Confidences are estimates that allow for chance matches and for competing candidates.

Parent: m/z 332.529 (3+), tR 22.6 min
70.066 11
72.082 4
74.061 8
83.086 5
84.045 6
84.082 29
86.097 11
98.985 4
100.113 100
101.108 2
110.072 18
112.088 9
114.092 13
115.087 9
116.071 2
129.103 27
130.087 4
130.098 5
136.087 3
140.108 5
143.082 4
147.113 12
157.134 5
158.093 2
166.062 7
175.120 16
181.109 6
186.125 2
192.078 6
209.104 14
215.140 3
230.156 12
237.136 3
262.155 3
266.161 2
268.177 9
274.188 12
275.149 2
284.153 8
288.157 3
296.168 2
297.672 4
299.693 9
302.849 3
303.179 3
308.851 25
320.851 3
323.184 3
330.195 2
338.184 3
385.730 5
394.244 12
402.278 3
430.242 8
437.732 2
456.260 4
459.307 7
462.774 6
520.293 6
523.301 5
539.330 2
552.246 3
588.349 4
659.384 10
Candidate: AHKAEGKVR
Chance of being right: 99%
Mods: none
Chemical formula: C42H74N16O12
Calculated monoisotopic mass: 994.5672 Da
Explained intensity: 37%
Bonds covered: 7 of 8
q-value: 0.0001
Annotated peaks: imm V at 72.082; imm E-H2O at 84.045; imm K-NH3 at 84.082; imm K at 101.108; imm H at 110.072; imm R-NH3 at 112.088; y1-NH3 at 158.093; y1 at 175.120; a2 at 181.109; b2 at 209.104; y4^2 at 230.156; y2 at 274.188; y8^3 at 308.851; y6^2 at 330.195; y7-NH3^2 at 385.730; y7^2 at 394.244; y4 at 459.307; y8^2 at 462.774; y5 at 588.349; y6 at 659.384

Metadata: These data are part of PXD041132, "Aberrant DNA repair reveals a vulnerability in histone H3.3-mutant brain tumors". Taxonomy: Homo sapiens. The sample: strain: U2OS; material: cells (histone gel bands from total extract). Protease used: trypsin. Instrument: Q Exactive HF, HCD.